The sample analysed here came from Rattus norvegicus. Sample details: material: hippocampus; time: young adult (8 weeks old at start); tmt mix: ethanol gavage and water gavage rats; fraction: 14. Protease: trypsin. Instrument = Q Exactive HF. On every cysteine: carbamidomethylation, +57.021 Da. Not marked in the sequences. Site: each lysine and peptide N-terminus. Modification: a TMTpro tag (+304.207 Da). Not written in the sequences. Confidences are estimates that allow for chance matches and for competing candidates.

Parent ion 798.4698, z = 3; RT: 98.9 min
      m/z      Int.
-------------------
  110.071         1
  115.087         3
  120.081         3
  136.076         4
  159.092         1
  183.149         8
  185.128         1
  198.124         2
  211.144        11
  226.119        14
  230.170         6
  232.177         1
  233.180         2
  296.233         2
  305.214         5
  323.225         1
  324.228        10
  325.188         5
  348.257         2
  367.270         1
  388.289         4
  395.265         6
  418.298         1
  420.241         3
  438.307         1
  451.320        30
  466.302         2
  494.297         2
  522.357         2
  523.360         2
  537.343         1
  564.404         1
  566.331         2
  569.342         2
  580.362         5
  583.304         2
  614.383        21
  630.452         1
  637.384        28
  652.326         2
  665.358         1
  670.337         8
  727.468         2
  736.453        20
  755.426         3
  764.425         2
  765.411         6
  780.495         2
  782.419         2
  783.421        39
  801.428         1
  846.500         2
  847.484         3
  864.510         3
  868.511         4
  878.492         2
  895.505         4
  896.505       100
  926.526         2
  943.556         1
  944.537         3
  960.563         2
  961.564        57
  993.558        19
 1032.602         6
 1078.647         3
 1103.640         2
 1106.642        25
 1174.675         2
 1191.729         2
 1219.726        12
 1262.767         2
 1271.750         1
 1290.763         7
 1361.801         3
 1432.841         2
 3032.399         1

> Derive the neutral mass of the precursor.
Using (m/z − 1.00728) × 3, the mass is 2392.388 Da.

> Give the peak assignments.
451.320 [y1 +K], 580.362 [y2 +E], 637.384 [y3 +G], 736.453 [y4 +V], 864.510 [y5 +Q], 961.564 [y6 +P], 1032.602 [y7 +A], 1103.640 [y8 +A], 1174.675 [y9 +A], 420.241 [b1 +D], 583.304 [b2 +Y], 670.337 [b3 +S], 783.421 [b4 +L], 896.505 [b5 +L], 993.558 [b6 +P], 1106.642 [b7 +L], 1219.726 [b8 +L], 1290.763 [b9 +A], 1361.801 [b10 +A], 1432.841 [b11 +A], 846.500 [y5-H2O], 847.484 [y5-NH3], 943.556 [y6-H2O], 944.537 [y6-NH3], 652.326 [b3-H2O], 765.411 [b4-H2O], 878.492 [b5-H2O], 755.426 [a4], 868.511 [a5], 1078.647 [a7], 1191.729 [a8], 1262.767 [a9], 183.149 [int(LP-CO)], 185.128 [int(LA)], 198.124 [int(PQ-CO)], 211.144 [int(LP)], 226.119 [int(PQ)], 324.228 [int(LLP)], 325.188 [int(PQV)], 395.265 [int(PLLA)], 466.302 [int(PLLAA)], 537.343 [int(PLLAAA)], 136.076 [Y immonium], 305.214 [cleaved tag]

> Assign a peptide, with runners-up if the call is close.
DYSLLPLLAAAPQVGEK, secure, 99%